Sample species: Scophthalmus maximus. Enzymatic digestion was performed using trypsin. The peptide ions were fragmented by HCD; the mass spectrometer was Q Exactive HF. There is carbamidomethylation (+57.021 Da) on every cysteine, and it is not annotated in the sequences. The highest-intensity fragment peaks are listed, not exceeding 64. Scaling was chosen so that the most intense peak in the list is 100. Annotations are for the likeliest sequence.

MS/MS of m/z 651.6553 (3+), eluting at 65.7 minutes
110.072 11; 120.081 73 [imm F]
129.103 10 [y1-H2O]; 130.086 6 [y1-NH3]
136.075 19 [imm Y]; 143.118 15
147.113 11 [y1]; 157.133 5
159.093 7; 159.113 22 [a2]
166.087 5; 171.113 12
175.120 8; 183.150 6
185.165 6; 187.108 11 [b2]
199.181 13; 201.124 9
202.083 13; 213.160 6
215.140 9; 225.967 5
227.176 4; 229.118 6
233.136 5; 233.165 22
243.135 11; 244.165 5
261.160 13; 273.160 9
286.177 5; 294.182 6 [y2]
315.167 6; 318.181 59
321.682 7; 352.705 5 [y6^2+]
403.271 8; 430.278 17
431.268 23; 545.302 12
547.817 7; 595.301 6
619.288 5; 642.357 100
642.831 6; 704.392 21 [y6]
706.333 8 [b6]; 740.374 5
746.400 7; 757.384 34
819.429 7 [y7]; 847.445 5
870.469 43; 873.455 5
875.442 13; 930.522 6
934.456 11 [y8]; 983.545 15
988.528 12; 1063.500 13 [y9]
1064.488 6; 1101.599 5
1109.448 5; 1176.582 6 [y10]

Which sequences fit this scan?
SVLENYALEDDPIEAFK
Assignment confidence: secure, 99%

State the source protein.
Mitochondrial import inner membrane translocase subunit TIM50 (timm50, A0A8D3DV44), residues 403 to 419 (shared; other genes: 1).

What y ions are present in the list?
y1, y2, y6, y7, y8, y9 and y10.

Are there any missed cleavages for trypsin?
Zero.

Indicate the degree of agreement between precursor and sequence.
Calculation gives m/z 651.6544, hence an error of +1.3 ppm.